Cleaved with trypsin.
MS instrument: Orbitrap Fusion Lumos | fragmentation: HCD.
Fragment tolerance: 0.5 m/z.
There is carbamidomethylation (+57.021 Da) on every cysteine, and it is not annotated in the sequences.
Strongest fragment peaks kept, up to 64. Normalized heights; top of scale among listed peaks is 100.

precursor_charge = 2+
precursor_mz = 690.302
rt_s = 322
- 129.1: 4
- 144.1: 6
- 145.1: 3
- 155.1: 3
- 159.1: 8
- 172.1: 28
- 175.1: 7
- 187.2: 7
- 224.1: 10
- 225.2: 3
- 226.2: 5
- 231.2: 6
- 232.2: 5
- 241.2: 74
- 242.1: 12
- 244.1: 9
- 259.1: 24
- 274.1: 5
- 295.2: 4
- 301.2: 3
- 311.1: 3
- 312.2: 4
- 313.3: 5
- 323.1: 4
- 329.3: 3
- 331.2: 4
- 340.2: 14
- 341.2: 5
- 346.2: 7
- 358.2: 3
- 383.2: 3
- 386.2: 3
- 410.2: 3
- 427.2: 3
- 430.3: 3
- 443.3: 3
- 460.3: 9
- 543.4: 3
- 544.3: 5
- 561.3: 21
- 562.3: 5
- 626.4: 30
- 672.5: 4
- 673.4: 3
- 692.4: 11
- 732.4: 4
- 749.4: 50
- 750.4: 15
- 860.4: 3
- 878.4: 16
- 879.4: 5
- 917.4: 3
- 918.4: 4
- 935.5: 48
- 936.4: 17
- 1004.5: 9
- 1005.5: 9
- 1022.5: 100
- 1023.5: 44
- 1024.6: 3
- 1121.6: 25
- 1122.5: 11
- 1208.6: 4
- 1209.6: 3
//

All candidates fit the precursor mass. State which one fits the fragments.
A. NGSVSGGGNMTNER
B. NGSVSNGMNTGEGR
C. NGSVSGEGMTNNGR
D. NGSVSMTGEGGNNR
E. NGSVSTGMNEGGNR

NGSVSGEGMTNNGR, candidate C. b and y ions matched: 10 for A, 10 for B, 15 for C, 10 for D and 10 for E.

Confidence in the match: 99%
Peak assignments:
a2	144.1
b2-NH3	155.1
b2	172.1
y1	175.1
a3	231.2
y2	232.2
b3-H2O	241.2
b3	259.1
y3-NH3	329.3
b4-H2O	340.2
y3	346.2
b4	358.2
b5-H2O	427.2
y4-NH3	443.3
y4	460.3
y5-NH3	544.3
y5	561.3
y5 13C	562.3
y6	692.4
y7-NH3	732.4
y7	749.4
y7 13C	750.4
y8-H2O	860.4
y8	878.4
y8 13C	879.4
y9-H2O	917.4
y9-NH3	918.4
y9	935.5
y9 13C	936.4
y10-H2O	1004.5
y10-NH3	1005.5
y10	1022.5
y10 13C	1023.5
y11	1121.6
y11 13C	1122.5
y12	1208.6
y12 13C	1209.6